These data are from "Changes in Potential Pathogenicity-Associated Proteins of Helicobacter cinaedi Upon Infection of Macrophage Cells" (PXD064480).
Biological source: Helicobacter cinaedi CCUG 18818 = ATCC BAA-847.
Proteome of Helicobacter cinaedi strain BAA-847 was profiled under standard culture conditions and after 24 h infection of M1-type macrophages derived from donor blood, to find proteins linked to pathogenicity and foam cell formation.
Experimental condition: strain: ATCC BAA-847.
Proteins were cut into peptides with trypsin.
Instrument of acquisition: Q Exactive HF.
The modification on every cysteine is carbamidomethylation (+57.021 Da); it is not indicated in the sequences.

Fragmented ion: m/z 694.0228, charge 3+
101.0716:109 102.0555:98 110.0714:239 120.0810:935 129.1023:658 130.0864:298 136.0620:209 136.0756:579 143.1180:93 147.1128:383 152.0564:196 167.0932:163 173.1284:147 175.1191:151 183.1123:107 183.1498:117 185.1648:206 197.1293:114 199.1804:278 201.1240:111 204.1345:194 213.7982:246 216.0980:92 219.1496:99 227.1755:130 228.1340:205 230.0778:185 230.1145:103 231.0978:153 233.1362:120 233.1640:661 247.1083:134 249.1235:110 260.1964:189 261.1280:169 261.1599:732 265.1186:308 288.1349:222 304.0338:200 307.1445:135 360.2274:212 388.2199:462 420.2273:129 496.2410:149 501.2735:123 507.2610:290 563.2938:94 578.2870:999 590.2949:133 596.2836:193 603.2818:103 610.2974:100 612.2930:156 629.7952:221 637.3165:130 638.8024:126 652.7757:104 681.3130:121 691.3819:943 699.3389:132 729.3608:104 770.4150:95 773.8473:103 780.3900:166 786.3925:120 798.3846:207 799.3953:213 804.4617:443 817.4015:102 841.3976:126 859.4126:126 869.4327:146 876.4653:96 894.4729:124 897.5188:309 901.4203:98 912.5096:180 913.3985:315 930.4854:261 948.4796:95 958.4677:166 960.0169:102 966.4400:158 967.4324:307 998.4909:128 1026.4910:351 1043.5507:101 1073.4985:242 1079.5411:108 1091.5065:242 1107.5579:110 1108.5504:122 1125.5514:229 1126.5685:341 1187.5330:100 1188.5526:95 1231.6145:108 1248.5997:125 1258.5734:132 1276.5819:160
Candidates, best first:
- EYFRPPSVDNALLASCLK (confidence 99%)
Theoretical neutral mass: 2079.0459 Da
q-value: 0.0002
Protein: Uncharacterized protein (HCBAA847_0498, A0AAI8ML73)
Protein's organism: Helicobacter cinaedi
Precursor neutral mass: 2079.047 Da
Stretches of unproven order: E1-Y2, F3-R4, P5-D9
Fragment annotation:
578.29 y5
691.38 y6
120.08 imm. F
129.10 y1-H2O
136.08 imm. Y
804.46 y7
147.11 y1
265.12 a2
130.09 y1-NH3
507.26 y4
1073.50 b9-H2O
1091.51 b9
629.80 b11-H2O^2+
596.28 b4
260.20 y2
958.47 b8-H2O
1276.58 b11
496.24 int PPSVD
1258.57 b11-H2O
637.32 y12-NH3^2+
420.23 y3
638.80 b11^2+
859.41 b7-H2O
1248.60 a11
894.47 y16^2+
603.28 b10^2+
1187.53 b10-H2O
102.06 a1
1188.55 b10-NH3